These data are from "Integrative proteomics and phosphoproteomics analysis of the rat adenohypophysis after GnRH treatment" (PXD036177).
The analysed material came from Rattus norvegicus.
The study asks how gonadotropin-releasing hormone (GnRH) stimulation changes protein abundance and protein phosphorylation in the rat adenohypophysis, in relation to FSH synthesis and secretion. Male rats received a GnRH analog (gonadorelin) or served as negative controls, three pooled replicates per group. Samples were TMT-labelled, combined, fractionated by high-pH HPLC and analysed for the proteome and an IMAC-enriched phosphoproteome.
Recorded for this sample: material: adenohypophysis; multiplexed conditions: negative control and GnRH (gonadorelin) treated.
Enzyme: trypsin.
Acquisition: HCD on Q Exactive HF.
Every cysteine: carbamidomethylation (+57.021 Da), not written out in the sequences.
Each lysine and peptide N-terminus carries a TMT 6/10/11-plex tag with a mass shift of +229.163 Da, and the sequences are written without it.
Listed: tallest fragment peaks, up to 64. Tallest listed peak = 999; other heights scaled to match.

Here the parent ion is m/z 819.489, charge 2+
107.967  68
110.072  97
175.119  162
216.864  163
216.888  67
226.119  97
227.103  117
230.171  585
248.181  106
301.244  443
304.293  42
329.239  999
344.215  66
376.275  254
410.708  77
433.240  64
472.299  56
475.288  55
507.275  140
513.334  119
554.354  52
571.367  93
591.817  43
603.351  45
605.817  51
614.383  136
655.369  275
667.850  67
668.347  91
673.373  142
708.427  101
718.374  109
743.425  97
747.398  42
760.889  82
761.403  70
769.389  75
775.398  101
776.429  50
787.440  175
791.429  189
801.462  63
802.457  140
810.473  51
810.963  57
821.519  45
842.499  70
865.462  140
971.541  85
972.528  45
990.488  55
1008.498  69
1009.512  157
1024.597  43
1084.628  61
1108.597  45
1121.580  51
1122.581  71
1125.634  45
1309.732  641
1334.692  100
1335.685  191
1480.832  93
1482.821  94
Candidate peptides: {"VPQIEVETHK": "secure"}
Formula: C68[13C]8H126N16[15N]2O21
Calculated monoisotopic mass: 1636.9554 Da
Explained intensity: 51%
Cleavages seen: 8 of 9
Observed mass: 1636.963 Da
Peaks accounted for:
107.967  68 "?"
110.072  97 "imm H"
175.119  162 "?"
216.864  163 "?"
216.888  67 "?"
226.119  97 "internal PQ"
227.103  117 "?"
230.171  585 "cleaved tag"
248.181  106 "?"
301.244  443 "a1"
304.293  42 "?"
329.239  999 "b1"
344.215  66 "?"
376.275  254 "y1"
410.708  77 "?"
433.240  64 "?"
472.299  56 "?"
475.288  55 "?"
507.275  140 "?"
513.334  119 "y2"
554.354  52 "b3"
571.367  93 "?"
591.817  43 "?"
603.351  45 "?"
605.817  51 "?"
614.383  136 "y3"
655.369  275 "y9++"
667.850  67 "?"
668.347  91 "?"
673.373  142 "?"
708.427  101 "?"
718.374  109 "?"
743.425  97 "y4"
747.398  42 "?"
760.889  82 "?"
761.403  70 "?"
769.389  75 "?"
775.398  101 "?"
776.429  50 "?"
787.440  175 "?"
791.429  189 "?"
801.462  63 "?"
802.457  140 "?"
810.473  51 "p-H2O++"
810.963  57 "p-NH3++"
821.519  45 "?"
842.499  70 "y5"
865.462  140 "?"
971.541  85 "y6"
972.528  45 "?"
990.488  55 "?"
1008.498  69 "?"
1009.512  157 "?"
1024.597  43 "b7"
1084.628  61 "y7"
1108.597  45 "?"
1121.580  51 "?"
1122.581  71 "?"
1125.634  45 "b8"
1309.732  641 "y9"
1334.692  100 "?"
1335.685  191 "?"
1480.832  93 "?"
1482.821  94 "?"